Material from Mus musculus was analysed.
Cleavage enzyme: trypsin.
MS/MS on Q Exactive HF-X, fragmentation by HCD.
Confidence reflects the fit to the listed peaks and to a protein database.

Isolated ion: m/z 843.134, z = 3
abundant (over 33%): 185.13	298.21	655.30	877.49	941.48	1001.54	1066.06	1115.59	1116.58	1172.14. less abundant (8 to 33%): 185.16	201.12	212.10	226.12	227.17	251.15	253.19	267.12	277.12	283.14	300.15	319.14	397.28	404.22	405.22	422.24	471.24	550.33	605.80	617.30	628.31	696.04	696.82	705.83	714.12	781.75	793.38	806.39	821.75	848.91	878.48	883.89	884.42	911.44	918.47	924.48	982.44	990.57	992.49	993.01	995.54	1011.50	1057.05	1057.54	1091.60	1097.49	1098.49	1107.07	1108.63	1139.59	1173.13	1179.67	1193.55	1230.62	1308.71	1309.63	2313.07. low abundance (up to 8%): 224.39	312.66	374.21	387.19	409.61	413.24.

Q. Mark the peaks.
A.
  422.24 y3 +QFK
  550.33 y4 +K
  877.49 y7 +NNV
  990.57 y8 +L
  1001.54 y17²⁺
  1066.06 y18²⁺ +E
  1115.59 y19²⁺ +V
  1172.14 y20²⁺ +I
  185.13 b2 +AL
  298.21 b3 +I
  397.28 b4 +V
  995.54 b9
  1108.63 b10 +L
  1179.67 b11 +A
  1308.71 b12 +E
  405.22 y3-NH3
  993.01 y17-NH3²⁺
  1057.05 y18-H2O²⁺
  1057.54 y18-NH3²⁺
  1107.07 y19-NH3²⁺
  1091.60 b10-NH3
  227.17 LI internal

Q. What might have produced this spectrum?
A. ALIVEPSRELAEQTLNNVKQFK
Conf.: 99%

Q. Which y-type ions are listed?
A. y3, y4, y7, y8, y17, y18, y19 and y20.

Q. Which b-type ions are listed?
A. b2, b3, b4, b9, b10, b11 and b12.